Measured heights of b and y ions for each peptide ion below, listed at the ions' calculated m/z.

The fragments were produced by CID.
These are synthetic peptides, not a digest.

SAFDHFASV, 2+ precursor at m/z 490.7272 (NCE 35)
159.076 173 b2+
205.118 481 y2+
276.155 23 y3+
306.145 38 b3+
353.153 3 b6++
388.672 21 b7++
411.693 471 y7++
421.172 19 b4+
423.224 234 y4+
432.188 204 b8++
447.211 29 y8++
558.231 57 b5+
560.283 30 y5+
675.310 139 y6+
705.299 101 b6+
776.336 999 b7+
822.378 609 y7+
863.368 587 b8+
893.415 6 y8+

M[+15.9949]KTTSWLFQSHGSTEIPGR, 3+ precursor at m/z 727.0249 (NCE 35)
221.642 1 y4++
232.140 10 y2+
276.138 156 b2+
283.136 9 b5++
286.164 16 y5++
329.193 251 y3+
376.176 12 b6++
377.185 67 b3+
380.203 14 y7++
432.718 5 b7++
442.277 185 y4+
477.244 90 y9++
478.233 35 b4+
506.252 9 b8++
520.760 50 y10++
565.265 17 b5+
570.281 30 b9++
571.320 105 y5+
584.789 69 y11++
613.797 86 b10++
658.323 200 y12++
672.367 90 y6+
682.327 138 b11++
714.865 368 y13++
751.344 31 b6+
754.354 29 b13++
759.400 90 y7+
807.905 220 y14++
816.421 400 y8+
851.421 258 y15++
864.428 68 b7+
869.399 147 b15++
901.945 604 y16++
925.941 199 b16++
952.469 999 y17++
953.480 357 y9+
974.467 12 b17++
1011.497 62 b8+
1016.516 79 y18++
1040.512 114 y10+
1139.555 43 b9+
1168.571 33 y11+
1226.587 24 b10+
1315.639 31 y12+
1363.646 2 b11+
1428.723 4 y13+

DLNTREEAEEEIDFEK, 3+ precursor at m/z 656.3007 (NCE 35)
212.116 19 y3++
229.118 129 b2+
276.155 102 y2+
326.171 83 y5++
343.161 61 b3+
365.180 45 b6++
390.692 59 y6++
423.224 204 y3+
429.701 65 b7++
444.209 87 b4+
455.214 62 y7++
465.220 154 b8++
519.735 88 y8++
529.741 391 b9++
538.251 553 y4+
555.253 265 y9++
594.262 418 b10++
600.310 234 b5+
619.775 839 y10++
651.335 52 y5+
684.296 171 y11++
715.326 599 b12++
729.353 254 b6+
762.347 217 y12++
772.839 248 b13++
780.377 571 y6+
812.870 309 y13++
858.395 302 b7+
869.892 999 y14++
909.420 493 y7+
910.895 672 b15++
926.434 60 y15++
929.432 213 b8+
1038.463 111 y8+
1058.475 105 b9+
1109.500 60 y9+
1187.517 33 b10+
1238.542 4 y10+
1316.560 26 b11+

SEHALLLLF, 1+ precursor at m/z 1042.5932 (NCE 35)
354.141 7 b3+
425.178 16 b4+
538.262 67 b5+
618.422 2 y5+
651.346 235 b6+
764.430 600 b7+
826.519 35 y7+
877.514 999 b8+

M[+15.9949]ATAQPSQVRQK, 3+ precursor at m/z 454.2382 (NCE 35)
138.089 2 y2++
147.113 23 y1+
216.140 11 y3++
219.080 306 b2+
275.171 10 y2+
320.127 46 b3+
329.703 23 y5++
373.219 43 y6++
421.746 672 y7++
431.272 98 y3+
485.775 82 y8++
519.223 51 b5+
521.294 409 y9++
530.341 77 y4+
543.772 51 b10++
571.817 999 y10++
607.336 329 y11++
607.801 329 b11++
616.276 69 b6+
658.399 53 y5+
703.308 8 b7+
745.432 8 y6+
831.367 1 b8+
842.484 40 y7+
930.435 4 b9+
970.543 3 y8+
1086.536 3 b10+

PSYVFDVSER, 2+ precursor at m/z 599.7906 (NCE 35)
175.119 9 y1+
185.092 55 b2+
303.148 3 y5++
304.162 25 y2+
348.155 201 b3+
391.194 131 y3+
426.217 4 y7++
447.224 276 b4+
490.262 297 y4+
507.748 28 y8++
551.264 9 y9++
594.292 13 b5+
605.289 75 y5+
709.319 126 b6+
752.357 999 y6+
808.388 47 b7+
851.426 398 y7+
895.420 13 b8+
1014.489 418 y8+
1024.462 17 b9+
1101.521 145 y9+

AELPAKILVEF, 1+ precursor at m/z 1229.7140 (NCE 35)
394.197 4 y3+
411.224 12 b4+
482.261 46 b5+
507.281 9 y4+
610.356 105 b6+
620.365 18 y5+
723.440 560 b7+
748.460 91 y6+
819.497 21 y7+
836.524 408 b8+
916.550 264 y8+
935.592 999 b9+
1029.634 293 y9+
1064.635 925 b10+
1158.677 2 y10+

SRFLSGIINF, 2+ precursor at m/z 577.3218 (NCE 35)
166.086 39 y1+
244.140 43 b2+
280.129 468 y2+
296.166 3 b5++
381.219 21 b7++
391.209 14 b3+
393.213 421 y3+
437.761 151 b8++
494.782 673 b9++
504.293 255 b4+
506.297 26 y4+
533.806 18 y9++
563.319 83 y5+
591.325 76 b5+
648.346 44 b6+
650.351 124 y6+
761.430 795 b7+
763.435 15 y7+
874.515 999 b8+
910.503 76 y8+
988.557 166 b9+